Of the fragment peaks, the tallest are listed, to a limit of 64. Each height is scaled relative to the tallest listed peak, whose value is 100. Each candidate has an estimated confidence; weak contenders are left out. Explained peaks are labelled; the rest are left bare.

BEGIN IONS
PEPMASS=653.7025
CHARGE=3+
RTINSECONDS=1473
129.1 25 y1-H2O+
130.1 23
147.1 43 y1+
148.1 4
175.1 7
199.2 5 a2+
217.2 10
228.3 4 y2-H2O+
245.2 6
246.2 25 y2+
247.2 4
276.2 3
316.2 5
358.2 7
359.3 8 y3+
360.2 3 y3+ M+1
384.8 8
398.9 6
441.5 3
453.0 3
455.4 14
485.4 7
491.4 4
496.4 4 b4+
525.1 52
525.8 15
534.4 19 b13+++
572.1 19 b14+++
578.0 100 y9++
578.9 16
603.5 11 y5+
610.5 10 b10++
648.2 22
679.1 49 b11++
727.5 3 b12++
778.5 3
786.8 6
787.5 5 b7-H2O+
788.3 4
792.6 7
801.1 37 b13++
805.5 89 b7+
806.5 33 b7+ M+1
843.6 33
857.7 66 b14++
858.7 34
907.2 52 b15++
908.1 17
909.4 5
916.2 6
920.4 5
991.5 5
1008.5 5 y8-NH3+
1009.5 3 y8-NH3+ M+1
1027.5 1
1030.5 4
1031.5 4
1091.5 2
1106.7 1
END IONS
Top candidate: IIIRGHDEREHPFLVK
Match confidence: 99%
Competing matches: none in contention
Elemental formula: C89H143N27O23
Calculated mass: 1958.0850 Da
Precursor mass error: +0.3 ppm
Cleavages seen: 8 of 15
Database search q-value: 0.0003
Protein's organism: Homo sapiens
Order not fixed by the main ion series: I1-R4, G5-D7, E8-E10

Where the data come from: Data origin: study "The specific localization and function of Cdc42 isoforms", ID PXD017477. Species of origin: Homo sapiens. The sample: strain: HEK; material: cell lysate; extract: GFP-Trap immunoprecipitation, on-bead trypsin/LysC digest; time: 2 days after transfection. The sample was digested using trypsin. The fragmentation method was HCD, and the measurements were made on Orbitrap Fusion. MS2 resolution: low (0.5 m/z tolerance).